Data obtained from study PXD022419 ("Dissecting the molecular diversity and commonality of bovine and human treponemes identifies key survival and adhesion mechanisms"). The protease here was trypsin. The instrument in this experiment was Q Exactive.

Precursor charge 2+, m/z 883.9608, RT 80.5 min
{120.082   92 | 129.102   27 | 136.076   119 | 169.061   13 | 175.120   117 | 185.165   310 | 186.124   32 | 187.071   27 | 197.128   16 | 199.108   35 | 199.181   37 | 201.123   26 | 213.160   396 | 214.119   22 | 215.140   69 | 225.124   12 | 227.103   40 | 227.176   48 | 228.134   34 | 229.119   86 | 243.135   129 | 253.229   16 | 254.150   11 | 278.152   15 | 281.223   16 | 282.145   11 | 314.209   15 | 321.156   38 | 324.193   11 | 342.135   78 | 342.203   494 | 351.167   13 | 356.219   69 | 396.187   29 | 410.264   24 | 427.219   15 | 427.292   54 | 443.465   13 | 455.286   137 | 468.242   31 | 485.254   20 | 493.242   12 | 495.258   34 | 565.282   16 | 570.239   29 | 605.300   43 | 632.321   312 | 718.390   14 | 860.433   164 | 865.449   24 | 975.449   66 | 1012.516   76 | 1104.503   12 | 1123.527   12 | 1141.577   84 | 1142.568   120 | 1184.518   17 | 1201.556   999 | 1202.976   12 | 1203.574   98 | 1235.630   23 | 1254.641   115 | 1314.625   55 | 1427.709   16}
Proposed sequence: EGLNVIEFFISTNGAR, 0.90
Modifications: none | Formula: C79H123N21O25 | Matched intensity: 13% | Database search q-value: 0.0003 | Observed mass: 1765.907 Da | Residues the ladder does not order: E1-G2, L3-V5, S11-A15
Peaks accounted for: immonium F = 120.082, b2-H2O = 169.061, y1 = 175.120, b2 = 187.071, b3-H2O = 282.145, b4-H2O = 396.187, b5-H2O = 495.258, y6 = 605.300, y7 = 718.390, y8 = 865.449, y9 = 1012.516, y10 = 1141.577, y11 = 1254.641